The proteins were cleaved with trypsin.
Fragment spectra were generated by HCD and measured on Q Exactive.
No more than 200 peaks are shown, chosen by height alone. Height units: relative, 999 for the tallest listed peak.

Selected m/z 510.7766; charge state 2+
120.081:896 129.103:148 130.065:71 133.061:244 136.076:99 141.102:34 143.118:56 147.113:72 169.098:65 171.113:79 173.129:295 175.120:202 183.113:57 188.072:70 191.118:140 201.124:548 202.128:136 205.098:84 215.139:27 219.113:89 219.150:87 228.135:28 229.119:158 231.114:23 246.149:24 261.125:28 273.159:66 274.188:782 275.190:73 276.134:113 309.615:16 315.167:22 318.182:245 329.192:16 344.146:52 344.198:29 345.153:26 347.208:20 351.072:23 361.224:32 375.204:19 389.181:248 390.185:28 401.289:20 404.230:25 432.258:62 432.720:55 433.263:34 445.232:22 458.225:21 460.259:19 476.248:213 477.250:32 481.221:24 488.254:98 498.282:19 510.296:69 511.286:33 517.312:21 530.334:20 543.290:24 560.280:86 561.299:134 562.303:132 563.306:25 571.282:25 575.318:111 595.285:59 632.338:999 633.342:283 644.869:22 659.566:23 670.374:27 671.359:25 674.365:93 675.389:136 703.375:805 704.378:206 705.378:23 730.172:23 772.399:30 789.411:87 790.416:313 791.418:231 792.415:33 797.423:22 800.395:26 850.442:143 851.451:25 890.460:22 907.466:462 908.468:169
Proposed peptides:
* LGFAGVSDVR (prob. 0.99)
Mods: none | Theoretical neutral mass: 1019.5400 Da | Explained intensity: 57% | Bonds covered: 8 of 9 | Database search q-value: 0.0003
Peak assignments: 175.120 [y1], 274.188 [y2], 476.248 [y4], 575.318 [y5], 703.375 [y7], 850.442 [y8], 907.466 [y9], 171.113 [b2], 318.182 [b3], 632.338 [b7], 445.232 [y9-18^2], 143.118 [a2], 191.118 [internal-FA-28], 205.098 [internal-GF], 219.113 [internal-FA], 228.135 [internal-AGV], 276.134 [internal-GFA], 315.167 [internal-AGVS], 375.204 [internal-FAGV], 120.081 [immonium F], 275.190 [y2 M+1], 477.250 [y4 M+1], 633.342 [b7 M+1], 704.378 [y7 M+1], 705.378 [y7 M+2], 851.451 [y8 M+1], 908.468 [y9 M+1]